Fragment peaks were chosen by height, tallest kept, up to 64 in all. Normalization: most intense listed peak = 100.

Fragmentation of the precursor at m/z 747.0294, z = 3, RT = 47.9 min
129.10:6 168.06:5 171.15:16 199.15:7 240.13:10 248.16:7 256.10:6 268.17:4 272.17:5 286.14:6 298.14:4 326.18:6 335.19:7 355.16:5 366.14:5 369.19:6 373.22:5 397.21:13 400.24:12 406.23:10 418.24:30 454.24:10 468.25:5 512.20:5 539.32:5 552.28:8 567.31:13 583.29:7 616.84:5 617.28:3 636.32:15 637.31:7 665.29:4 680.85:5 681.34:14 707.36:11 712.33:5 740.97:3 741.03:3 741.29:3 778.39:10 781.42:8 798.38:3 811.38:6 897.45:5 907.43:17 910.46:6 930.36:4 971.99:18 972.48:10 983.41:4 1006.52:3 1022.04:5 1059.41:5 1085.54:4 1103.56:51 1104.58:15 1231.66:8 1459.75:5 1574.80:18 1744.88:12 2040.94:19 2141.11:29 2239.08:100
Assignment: VVS(ph)EGIDVEKPVEAATEASTK (0.99)
Molecular formula: C92H156N23O39P | Calculated mass: 2238.0668 Da | Share of listed intensity explained: 63% | Backbone bonds with an ion: 16 of 20 | Measured neutral mass: 2238.066 Da | Order taken from the database: G5-I6, T16-E17, T20-K21
Matched peaks: a2 = 171.15; b2 = 199.15; y2 = 248.16; b3-H3PO4 = 268.17; y3 = 335.19; b3 = 366.14; b4-H3PO4 = 397.21; y4 = 406.23; b5-H3PO4 = 454.24; internal PVEAA = 468.25; y11 2+ = 552.28; b6-H3PO4 = 567.31; y6 = 636.32; b6 = 665.29; y13 2+ = 680.85; y7 = 707.36; parent-H2O 3+ = 741.03; y8 = 778.39; b8-H3PO4 = 781.42; y9 = 907.43; b9-H3PO4 = 910.46; y19-H3PO4 2+ = 971.99; y10 = 1006.52; y11-H2O = 1085.54; y11 = 1103.56; y12 = 1231.66; y14 = 1459.75; y15 = 1574.80; y17 = 1744.88; y19 = 2040.94; parent = 2239.08

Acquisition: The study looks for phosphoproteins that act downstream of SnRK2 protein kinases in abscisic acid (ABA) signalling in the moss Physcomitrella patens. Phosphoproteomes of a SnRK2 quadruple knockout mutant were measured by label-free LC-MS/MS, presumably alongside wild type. Experimental condition: organism: Physcomitrella patens. Enzymatic digestion was performed using trypsin. Source instrument: TripleTOF 5600.